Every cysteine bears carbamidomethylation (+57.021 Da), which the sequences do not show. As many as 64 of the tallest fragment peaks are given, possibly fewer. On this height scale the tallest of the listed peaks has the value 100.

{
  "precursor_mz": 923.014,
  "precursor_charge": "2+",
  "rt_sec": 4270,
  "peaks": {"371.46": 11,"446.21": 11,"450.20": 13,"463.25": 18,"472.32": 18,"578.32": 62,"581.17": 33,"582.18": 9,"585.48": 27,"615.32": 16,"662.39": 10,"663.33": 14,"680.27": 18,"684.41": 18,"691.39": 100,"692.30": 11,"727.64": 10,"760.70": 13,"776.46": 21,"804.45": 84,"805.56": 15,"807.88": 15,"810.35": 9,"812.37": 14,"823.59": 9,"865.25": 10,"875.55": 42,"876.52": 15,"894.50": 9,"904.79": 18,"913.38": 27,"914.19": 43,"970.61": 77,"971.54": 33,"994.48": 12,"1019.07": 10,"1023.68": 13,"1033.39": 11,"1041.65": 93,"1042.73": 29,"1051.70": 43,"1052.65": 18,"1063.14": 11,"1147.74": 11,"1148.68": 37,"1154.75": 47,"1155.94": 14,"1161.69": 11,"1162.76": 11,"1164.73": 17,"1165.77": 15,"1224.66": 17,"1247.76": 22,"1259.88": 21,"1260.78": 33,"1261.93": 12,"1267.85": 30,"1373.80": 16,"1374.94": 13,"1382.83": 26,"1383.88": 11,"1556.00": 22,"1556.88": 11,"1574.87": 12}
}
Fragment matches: 446.21: b4-NH3, 463.25: b4, 472.32: y4, 578.32: b5, 585.48: y5, 663.33: a6, 684.41: y6, 691.39: b6, 692.30: b6 13C, 760.70: y14^2, 776.46: a7, 804.45: b7, 805.56: b7 13C, 875.55: b8, 876.52: b8 13C, 914.19: parent-H2O^2, 970.61: y9, 971.54: y9 13C, 1023.68: y10-H2O, 1041.65: y10, 1042.73: y10 13C, 1154.75: y11, 1155.94: y11 13C, 1161.69: b11, 1162.76: b11 13C, 1260.78: b12, 1261.93: b12 13C, 1267.85: y12, 1373.80: b13, 1374.94: b13 13C, 1382.83: y13, 1383.88: y13 13C
Top hit: (-17.03)-QTLHDLIAGTQVITVPR
Est. probability: 0.99
Competing matches: none
Share of listed intensity explained: 65%
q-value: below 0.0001
Precursor neutral mass: 1844.013 Da
Order not shown by the fragments: Q1-L3, G9-Q11, T14-R17

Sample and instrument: In terms of species, the sample is from Cutibacterium granulosum DSM 20700. enzyme=trypsin. The mass spectrometer used was Orbitrap Fusion Lumos, with CID as the fragmentation method. The fragment scans are low resolution (about ±0.5 m/z).